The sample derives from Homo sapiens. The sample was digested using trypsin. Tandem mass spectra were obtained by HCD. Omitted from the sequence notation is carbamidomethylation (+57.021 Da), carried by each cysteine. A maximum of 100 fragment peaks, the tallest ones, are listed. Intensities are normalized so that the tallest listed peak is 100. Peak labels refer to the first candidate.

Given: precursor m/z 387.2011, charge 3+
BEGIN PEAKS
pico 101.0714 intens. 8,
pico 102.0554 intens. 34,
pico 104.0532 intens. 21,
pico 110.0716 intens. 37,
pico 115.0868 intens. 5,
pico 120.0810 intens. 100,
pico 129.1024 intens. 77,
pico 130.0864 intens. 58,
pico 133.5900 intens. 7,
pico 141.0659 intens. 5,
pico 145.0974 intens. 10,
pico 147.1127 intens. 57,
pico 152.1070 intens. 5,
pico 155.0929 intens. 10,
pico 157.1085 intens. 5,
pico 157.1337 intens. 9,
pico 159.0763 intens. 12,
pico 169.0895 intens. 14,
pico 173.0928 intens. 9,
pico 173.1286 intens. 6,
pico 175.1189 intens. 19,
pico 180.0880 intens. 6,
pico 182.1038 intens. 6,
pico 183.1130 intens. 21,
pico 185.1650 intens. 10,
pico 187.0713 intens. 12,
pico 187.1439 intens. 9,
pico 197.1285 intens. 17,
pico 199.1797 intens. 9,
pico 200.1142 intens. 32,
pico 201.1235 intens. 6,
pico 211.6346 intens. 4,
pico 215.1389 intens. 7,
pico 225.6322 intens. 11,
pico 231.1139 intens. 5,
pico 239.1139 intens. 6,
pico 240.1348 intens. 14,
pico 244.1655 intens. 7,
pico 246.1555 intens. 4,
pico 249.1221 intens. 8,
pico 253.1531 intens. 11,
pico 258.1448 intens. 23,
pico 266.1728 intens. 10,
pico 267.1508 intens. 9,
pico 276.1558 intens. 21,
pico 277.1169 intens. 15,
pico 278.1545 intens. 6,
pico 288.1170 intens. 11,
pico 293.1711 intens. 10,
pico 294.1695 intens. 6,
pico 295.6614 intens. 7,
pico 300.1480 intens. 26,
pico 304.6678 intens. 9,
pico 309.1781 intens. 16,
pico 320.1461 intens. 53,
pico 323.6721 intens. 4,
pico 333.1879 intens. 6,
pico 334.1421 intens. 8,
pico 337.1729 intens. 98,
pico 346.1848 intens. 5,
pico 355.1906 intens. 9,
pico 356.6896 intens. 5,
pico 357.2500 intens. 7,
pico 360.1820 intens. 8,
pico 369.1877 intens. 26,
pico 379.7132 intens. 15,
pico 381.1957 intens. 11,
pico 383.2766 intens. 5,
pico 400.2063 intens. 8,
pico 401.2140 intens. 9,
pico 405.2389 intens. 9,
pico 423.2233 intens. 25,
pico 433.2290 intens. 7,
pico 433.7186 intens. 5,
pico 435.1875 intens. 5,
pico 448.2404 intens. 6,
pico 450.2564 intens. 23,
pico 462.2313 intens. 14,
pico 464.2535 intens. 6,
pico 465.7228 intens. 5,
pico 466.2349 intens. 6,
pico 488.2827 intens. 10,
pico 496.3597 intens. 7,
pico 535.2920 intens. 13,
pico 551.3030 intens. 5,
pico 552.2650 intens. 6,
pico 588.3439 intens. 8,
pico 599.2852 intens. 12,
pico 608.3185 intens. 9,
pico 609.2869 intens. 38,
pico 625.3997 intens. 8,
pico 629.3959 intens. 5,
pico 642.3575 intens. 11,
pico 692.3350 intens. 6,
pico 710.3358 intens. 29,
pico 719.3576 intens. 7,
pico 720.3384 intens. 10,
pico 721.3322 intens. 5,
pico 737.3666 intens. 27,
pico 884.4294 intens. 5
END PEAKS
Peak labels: 147.1127 (y1), 276.1558 (y2), 423.2233 (y3), 552.2650 (y4), 609.2869 (y5), 710.3358 (y6), 200.1142 (b1), 337.1729 (b2), 169.0895 (b2++), 450.2564 (b3), 225.6322 (b3++), 551.3030 (b4), 304.6678 (b5++), 737.3666 (b6), 369.1877 (b6++), 884.4294 (b7), 129.1024 (y1-H2O), 130.0864 (y1-NH3), 258.1448 (y2-H2O), 320.1461 (b2-NH3), 433.2290 (b3-NH3), 267.1508 (b4-H2O++), 295.6614 (b5-H2O++), 719.3576 (b6-H2O), 720.3384 (b6-NH3), 360.1820 (b6-H2O++), 433.7186 (b7-H2O++), 309.1781 (a2), 381.1957 (prec-H2O+++), 141.0659 (int. TG-H2O), 159.0763 (int. TG), 187.0713 (int. GE), 187.1439 (int. LT-CO), 197.1285 (int. LT-H2O), 215.1389 (int. LT), 249.1221 (int. EF-CO), 277.1169 (int. EF), 288.1170 (int. TGE), 334.1421 (int. GEF), 435.1875 (int. TGEF), 102.0554 (imm E), 110.0716 (imm H), 120.0810 (imm F)
Matches:
- [Carbamyl]-RHLTGEFEK, 0.99
Modifications: carbamylation on the N-terminus | Calculated mass: 1158.5782 Da | Error: +2.8 ppm | Protein match: GTP-binding nuclear protein Ran (RAN, P62826) | Residues: 29-37 | Precursor neutral mass: 1158.581 Da | Order not fixed by the main ion series: none